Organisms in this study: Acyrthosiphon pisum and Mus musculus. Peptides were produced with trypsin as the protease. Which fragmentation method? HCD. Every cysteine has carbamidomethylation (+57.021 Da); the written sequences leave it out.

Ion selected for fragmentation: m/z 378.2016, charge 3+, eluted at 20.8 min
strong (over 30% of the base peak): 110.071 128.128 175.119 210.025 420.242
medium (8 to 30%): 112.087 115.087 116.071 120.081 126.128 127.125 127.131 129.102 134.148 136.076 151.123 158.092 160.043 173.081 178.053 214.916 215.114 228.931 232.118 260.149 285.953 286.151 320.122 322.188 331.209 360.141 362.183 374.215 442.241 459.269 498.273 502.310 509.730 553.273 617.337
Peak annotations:
175.119 y1 +R
331.209 y3 +GV
459.269 y4 +Q
158.092 y1-NH3
442.241 y4-NH3
420.242 y7-NH3^2
112.087 imm. R-NH3
Proposed sequence: M[Oxidation]ERLQQGVR (0.90)
Formula: C45H81N17O15S; Calculated mass: 1131.5819 Da; Mass error: +1.0 ppm; Intensity explained: 28%; Backbone bonds with an ion: 3 of 8; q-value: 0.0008; Source protein: Excitatory amino acid transporter 1 (Slc1a3, P56564); Location: 15-23; Taxon: Mus musculus